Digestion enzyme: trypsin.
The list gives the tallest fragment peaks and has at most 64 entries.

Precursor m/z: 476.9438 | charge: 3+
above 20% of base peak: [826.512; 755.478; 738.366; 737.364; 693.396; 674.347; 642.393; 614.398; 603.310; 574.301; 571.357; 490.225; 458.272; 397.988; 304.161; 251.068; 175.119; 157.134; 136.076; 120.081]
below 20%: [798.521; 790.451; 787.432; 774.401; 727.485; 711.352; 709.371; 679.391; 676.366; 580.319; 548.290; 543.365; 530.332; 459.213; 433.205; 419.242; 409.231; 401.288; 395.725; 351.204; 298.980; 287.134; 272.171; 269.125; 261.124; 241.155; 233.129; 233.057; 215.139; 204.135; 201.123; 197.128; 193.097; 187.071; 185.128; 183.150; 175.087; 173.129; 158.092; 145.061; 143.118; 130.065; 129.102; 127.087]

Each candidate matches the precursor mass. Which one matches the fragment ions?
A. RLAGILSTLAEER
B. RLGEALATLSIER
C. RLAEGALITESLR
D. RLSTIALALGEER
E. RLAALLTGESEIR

D

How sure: 99%
Peak labels: b2-17^2+ at 127.087; int. IA-28 at 157.134; y1-17 at 158.092; int. LS-28 at 173.129; y1 at 175.119; int. IA at 185.128; int. GE at 187.071; int. TI-18 at 197.128; int. LS at 201.123; int. TI at 215.139; y2-17 at 287.134; y2 at 304.161; y3 at 433.205; b4 at 458.272; y4 at 490.225; a5 at 543.365; b5 at 571.357; y11^2+ at 580.319; y5 at 603.310; a6 at 614.398; b6 at 642.393; y6 at 674.347; a7 at 727.485; b7 at 755.478; y7 at 787.432; a8 at 798.521; b8 at 826.512
Likely co-fragmented peptide: YPYELLR (2+), giving b2 at 261.124; y3 at 401.288; y4 at 530.332; y5 at 693.396; y6 at 790.451